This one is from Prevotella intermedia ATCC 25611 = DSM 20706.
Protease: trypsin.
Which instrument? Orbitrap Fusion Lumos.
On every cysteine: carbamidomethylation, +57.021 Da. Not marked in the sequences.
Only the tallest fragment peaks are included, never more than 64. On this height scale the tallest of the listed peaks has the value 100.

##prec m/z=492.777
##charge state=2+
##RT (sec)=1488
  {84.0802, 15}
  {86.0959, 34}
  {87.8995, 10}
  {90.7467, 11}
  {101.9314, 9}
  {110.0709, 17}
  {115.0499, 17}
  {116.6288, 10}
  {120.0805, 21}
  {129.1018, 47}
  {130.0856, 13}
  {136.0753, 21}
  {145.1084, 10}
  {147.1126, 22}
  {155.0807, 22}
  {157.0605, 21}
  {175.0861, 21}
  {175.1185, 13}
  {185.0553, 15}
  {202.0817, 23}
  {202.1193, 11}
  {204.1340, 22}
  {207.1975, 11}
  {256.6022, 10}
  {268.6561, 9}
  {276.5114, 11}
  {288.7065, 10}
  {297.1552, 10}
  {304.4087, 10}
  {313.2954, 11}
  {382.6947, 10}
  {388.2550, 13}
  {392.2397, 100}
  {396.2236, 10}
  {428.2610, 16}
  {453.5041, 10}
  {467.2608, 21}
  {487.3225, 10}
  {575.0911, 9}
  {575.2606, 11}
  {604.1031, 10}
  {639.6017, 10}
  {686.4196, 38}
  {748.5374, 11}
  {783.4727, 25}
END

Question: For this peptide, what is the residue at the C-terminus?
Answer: Lysine [K].

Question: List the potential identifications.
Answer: SNPGAAVAIGK
Conf.: very high, 99%

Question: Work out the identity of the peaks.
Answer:
mz,ion
84.0802,immonium K-NH3
86.0959,immonium L/I
129.1018,y_1-H2O
130.0856,y_1-NH3
147.1126,y_1
185.0553,b_2-NH3
202.0817,b_2
204.1340,y_2
297.1552,PGAA internal
388.2550,y_4
392.2397,y_9²⁺
396.2236,PGAAV internal
467.2608,PGAAVA internal
487.3225,y_5
686.4196,y_8
783.4727,y_9

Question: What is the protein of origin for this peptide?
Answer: Cell envelope biogenesis protein OmpA (CTM50_06640, A0A2D3NBJ3), residues 65 to 75; number of other genes with the same peptide: 5.

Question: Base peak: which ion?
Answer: mz=392.2397; ion=y_9²⁺; description=the last 9 residues (PGAAVAIGK), charge 2+

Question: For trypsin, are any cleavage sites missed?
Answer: Missed cleavages: none.

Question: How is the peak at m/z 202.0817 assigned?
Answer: Assignment for m/z 202.0817: b_2, i.e. the first 2 residues (SN), charge 1+.